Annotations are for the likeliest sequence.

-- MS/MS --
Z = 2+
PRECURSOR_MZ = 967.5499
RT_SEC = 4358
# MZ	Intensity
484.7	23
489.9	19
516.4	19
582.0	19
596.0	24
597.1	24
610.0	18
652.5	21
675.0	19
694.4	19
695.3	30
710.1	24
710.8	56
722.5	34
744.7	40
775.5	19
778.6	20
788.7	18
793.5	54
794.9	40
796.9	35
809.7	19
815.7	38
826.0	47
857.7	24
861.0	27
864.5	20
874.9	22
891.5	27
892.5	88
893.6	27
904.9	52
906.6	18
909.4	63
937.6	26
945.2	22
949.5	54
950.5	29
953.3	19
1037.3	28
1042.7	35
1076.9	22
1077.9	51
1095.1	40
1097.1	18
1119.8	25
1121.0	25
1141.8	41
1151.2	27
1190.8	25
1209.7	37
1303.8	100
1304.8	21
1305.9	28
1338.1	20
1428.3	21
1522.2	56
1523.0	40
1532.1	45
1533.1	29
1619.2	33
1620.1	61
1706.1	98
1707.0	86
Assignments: 1303.8 = b13, 1706.1 = b17, 1707.0 = b17 iso1, 1522.2 = y15, 793.5 = b8, 949.5 = b10, 1077.9 = b11, 1532.1 = b15, 1141.8 = y11, 744.7 = y7, 1042.7 = y10, 1619.2 = b16, 950.5 = b10 iso1, 1533.1 = b15 iso1, 1190.8 = b12, 710.1 = b14(2+), 596.0 = b12(2+), 857.7 = y8, 652.5 = b13(2+), 1304.8 = b13 iso1, 1338.1 = y13, 516.4 = y5, 694.4 = b7, 775.5 = b8-H2O
Possible peptides:
1. NVAKPSPVVGQLIDLSSPL - secure
Precursor mass error: -1.6 ppm | Backbone bonds with an ion: 13 of 18 | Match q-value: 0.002 | Protein: G2 and S phase-expressed protein 1 (GTSE1, Q9NYZ3) | Position in protein: 702-720 | Protein's organism: Homo sapiens | Observed mass: 1933.085 Da | Termini: one end was not made by the enzyme

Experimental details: The analysed material came from Homo sapiens. Digestion was done with trypsin. Instrument: LTQ Orbitrap Velos (fragmentation by CID). Fragment tolerance: 0.5 m/z.